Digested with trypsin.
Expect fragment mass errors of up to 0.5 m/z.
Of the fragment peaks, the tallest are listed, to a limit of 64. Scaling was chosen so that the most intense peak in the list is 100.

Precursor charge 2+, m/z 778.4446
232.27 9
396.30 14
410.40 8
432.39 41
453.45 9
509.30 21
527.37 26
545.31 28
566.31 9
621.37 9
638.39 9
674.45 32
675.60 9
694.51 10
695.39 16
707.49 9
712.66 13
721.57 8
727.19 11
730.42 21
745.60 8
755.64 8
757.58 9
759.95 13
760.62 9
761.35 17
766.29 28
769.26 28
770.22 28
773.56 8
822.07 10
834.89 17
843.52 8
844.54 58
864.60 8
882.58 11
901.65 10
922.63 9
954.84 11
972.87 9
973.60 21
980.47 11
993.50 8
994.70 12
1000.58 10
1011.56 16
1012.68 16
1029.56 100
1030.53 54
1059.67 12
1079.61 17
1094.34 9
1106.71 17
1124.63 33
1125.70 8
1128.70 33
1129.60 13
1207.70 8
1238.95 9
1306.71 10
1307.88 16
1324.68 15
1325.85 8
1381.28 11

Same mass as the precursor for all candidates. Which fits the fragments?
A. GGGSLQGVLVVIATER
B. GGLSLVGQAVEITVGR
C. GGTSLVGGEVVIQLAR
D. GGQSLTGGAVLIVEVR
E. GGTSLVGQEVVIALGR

B, GGLSLVGQAVEITVGR.

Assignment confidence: 0.99
Ion assignments:
232.27  y2
410.40  b5-H2O
432.39  y4
509.30  b6-H2O
527.37  b6
545.31  y5
566.31  b7-H2O
621.37  y12(2+)
674.45  y6
675.60  y6 13C
694.51  b8-H2O
695.39  b8-NH3
721.57  y14(2+)
773.56  y7
844.54  y8
864.60  b10-H2O
882.58  b10
993.50  b11-H2O
1011.56  b11
1029.56  y10
1030.53  y10 13C
1106.71  b12-H2O
1124.63  b12
1125.70  b12 13C
1128.70  y11
1129.60  y11 13C
1207.70  b13-H2O
1306.71  b14-H2O
1324.68  b14
1325.85  b14 13C